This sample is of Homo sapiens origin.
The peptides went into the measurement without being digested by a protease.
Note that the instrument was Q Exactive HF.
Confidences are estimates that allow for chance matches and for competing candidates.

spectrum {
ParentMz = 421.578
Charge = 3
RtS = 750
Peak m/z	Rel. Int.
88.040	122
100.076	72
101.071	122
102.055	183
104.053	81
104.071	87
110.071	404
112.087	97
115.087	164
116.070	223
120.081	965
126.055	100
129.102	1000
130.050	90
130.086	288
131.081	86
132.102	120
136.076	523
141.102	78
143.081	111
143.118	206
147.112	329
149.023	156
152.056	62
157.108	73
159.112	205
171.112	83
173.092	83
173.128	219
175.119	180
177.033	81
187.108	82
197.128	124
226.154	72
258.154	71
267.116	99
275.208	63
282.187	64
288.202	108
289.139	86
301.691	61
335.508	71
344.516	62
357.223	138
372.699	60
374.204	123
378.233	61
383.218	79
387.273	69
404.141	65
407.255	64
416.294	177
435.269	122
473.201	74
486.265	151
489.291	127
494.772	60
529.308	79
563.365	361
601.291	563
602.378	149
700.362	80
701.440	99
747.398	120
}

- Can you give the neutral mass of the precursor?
  Evaluating 3 × (m/z − 1.00728) gives 1261.712 Da.

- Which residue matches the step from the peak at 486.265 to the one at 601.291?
  A residue mass of 115.027, that of aspartate (D), matches the observed gap of 115.026.

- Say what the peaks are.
  147.112 → y1
416.294 → y3
563.365 → y4
282.187 → y4++
258.154 → b2
357.223 → b3
486.265 → b4
601.291 → b5
700.362 → b6
129.102 → y1-H2O
130.086 → y1-NH3
494.772 → y8-NH3++
88.040 → immonium D
102.055 → immonium E
112.087 → immonium R-NH3
120.081 → immonium F

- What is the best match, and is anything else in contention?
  {"RTVEDVFLRK": "high"}